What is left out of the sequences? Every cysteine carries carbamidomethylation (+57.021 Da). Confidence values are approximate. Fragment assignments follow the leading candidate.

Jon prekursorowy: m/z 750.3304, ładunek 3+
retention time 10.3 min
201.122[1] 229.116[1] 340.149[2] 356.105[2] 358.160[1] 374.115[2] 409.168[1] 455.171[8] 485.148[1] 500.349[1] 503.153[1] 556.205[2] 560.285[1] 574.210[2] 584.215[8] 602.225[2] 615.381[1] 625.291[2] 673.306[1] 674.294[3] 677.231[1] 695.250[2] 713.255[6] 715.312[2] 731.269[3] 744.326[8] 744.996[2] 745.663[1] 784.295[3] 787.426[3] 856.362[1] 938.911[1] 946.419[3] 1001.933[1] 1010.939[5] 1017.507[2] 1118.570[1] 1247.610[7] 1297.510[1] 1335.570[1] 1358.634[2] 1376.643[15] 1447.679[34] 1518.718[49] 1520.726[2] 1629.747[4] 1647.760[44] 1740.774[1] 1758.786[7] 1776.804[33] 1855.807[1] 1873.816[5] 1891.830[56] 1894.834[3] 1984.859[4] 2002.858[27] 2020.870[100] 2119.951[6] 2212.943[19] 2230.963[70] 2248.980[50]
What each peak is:
- 500.349: y4+
- 615.381: y5+
- 787.426: y7+
- 1017.507: y9+
- 1118.570: y10+
- 1247.610: y11+
- 1376.643: y12+
- 1447.679: y13+
- 1518.718: y14+
- 1647.760: y15+
- 1776.804: y16+
- 1891.830: y17+
- 946.419: y17++
- 2020.870: y18+
- 1010.939: y18++
- 674.294: y18+++
- 2119.951: y19+
- 229.116: b2+
- 358.160: b3+
- 602.225: b5+
- 731.269: b6+
- 1358.634: y12-H2O+
- 1629.747: y15-H2O+
- 1758.786: y16-H2O+
- 1873.816: y17-H2O+
- 2002.858: y18-H2O+
- 1001.933: y18-H2O++
- 340.149: b3-H2O+
- 455.171: b4-H2O+
- 584.215: b5-H2O+
- 713.255: b6-H2O+
- 784.295: b7-H2O+
- 201.122: a2+
- 744.326: parent-H2O+++
- 2248.980: parent+
- 356.105: EDE-H2O internal
- 374.115: EDE internal
Best candidate: EVEDEEAAEETTEGDDKKPK, very high, 99%
Mods: none | Monoisotopic mass: 2247.9867 Da | Intensity explained: 80% | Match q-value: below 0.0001 | Source protein: Histidine kinase/HSP90-like ATPase domain-containing protein (PDIGIT_LOCUS8746, A0A9W4XS87) | Position in protein: 216-235 | Residues the ladder does not order: T12-E13, G14-D15, K17-K20

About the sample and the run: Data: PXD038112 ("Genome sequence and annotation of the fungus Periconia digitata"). In terms of species, the sample is from Periconia digitata. Recorded for this sample: strain: Y3 (CNCM I-4278); material: mycelium. Digestion of the proteins employed trypsin. MS/MS acquired on timsTOF Pro.